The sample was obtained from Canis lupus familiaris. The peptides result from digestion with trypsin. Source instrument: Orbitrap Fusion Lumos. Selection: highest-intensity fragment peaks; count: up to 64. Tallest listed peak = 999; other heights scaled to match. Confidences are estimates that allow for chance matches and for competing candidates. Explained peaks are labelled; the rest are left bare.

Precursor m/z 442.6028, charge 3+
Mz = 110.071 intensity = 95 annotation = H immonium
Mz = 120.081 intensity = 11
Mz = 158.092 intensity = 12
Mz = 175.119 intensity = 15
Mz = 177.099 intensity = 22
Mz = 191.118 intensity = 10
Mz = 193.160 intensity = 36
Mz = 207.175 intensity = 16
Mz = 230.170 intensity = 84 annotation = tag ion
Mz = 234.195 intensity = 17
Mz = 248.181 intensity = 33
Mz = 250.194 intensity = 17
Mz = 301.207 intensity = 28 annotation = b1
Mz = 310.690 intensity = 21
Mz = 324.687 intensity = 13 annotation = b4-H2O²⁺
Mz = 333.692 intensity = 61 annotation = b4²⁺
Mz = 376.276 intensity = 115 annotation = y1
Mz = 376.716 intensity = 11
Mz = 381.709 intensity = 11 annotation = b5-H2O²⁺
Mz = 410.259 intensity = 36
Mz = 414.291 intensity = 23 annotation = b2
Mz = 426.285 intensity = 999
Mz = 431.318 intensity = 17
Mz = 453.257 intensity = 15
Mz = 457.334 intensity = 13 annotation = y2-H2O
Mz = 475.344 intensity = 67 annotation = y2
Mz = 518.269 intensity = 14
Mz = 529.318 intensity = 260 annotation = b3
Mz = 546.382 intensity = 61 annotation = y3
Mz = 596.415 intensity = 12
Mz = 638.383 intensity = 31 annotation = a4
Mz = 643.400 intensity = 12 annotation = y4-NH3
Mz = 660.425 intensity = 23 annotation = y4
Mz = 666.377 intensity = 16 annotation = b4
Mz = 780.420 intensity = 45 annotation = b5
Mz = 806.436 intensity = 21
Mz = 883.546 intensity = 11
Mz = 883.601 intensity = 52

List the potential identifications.
[+229.1629]-ALDHNAVK[+229.1629]
Posterior probability: 99%

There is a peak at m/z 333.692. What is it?
At m/z 333.692: b4²⁺, corresponding to the first 4 residues (ALDH), charge 2+.

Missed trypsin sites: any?
None present.